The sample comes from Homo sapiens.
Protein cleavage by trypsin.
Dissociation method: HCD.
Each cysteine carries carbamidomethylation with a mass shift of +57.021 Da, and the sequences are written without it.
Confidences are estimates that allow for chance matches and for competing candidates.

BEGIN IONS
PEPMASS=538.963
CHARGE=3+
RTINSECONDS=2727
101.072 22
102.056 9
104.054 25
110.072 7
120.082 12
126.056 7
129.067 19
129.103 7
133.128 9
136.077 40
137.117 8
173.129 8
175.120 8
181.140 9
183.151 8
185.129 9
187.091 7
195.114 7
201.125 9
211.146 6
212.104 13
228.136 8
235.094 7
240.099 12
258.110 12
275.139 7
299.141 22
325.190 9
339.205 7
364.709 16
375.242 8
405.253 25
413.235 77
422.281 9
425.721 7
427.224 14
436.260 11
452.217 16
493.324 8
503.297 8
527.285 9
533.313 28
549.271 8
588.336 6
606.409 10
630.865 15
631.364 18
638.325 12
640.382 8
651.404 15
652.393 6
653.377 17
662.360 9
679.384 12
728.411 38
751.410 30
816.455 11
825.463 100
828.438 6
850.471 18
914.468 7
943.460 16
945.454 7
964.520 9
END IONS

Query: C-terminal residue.
R, arginine.

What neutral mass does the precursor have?
1613.867 Da, i.e. (m/z − 1.00728) × 3.

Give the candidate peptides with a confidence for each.
EQPPPLQPPQQSIR 99%

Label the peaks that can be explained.
825.463 is y7 | 413.235 is y7++ | 728.411 is y6 | 533.313 is PPPLQ internal | 405.253 is PPPL internal | 101.072 is imm(Q) | 631.364 is y5 | 364.709 is y6++ | 452.217 is b4 | 630.865 is y11++ | 240.099 is b2-H2O | 258.110 is b2 | 679.384 is y12++ | 436.260 is PPLQ internal | 102.056 is a1 | 662.360 is b6 | 375.242 is y3 | 175.120 is y1 | 549.271 is b5 | 503.297 is y4 | 339.205 is PLQ internal

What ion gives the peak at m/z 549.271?
m/z 549.271 corresponds to b5, i.e. the first 5 residues (EQPPP), charge 1+.

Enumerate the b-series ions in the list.
b2, b4, b5 and b6.

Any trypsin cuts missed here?
Zero.